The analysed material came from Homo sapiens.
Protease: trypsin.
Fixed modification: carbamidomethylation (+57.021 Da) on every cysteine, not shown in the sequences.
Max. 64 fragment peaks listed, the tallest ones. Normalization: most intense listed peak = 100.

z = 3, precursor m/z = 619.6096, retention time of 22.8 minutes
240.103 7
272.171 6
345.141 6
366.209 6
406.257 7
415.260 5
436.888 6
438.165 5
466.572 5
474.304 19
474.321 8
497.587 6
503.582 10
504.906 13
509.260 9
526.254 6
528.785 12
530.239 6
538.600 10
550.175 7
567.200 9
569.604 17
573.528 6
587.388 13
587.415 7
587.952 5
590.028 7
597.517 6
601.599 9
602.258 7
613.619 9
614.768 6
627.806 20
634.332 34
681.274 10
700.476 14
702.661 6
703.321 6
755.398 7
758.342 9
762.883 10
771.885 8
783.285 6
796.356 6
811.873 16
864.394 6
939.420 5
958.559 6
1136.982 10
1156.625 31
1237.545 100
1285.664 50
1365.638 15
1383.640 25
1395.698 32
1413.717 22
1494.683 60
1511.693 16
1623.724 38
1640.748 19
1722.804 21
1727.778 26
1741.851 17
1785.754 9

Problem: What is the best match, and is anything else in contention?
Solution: ESEQES[Phospho]EEEILAQKK
Probability correct: 99%

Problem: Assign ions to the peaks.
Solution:
345.141: SEQ internal
406.257: y7-H2O²⁺
415.260: y7²⁺
474.304: y4
587.388: y5
613.619: precursor-H2O³⁺
627.806: y10²⁺
700.476: y6
771.885: y13-H3PO4²⁺
811.873: y13-H2O²⁺
864.394: y14²⁺
958.559: y8
1156.625: y10-H3PO4
1285.664: y11-H3PO4
1365.638: y11-H2O
1383.640: y11
1413.717: y12-H3PO4
1494.683: y12-NH3
1511.693: y12
1623.724: y13-NH3
1640.748: y13
1727.778: y14

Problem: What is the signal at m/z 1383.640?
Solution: That's y11 at m/z 1383.640, in other words the last 11 residues (ESEEEILAQKK), charge 1+.

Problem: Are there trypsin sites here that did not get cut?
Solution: n = 1; after K14.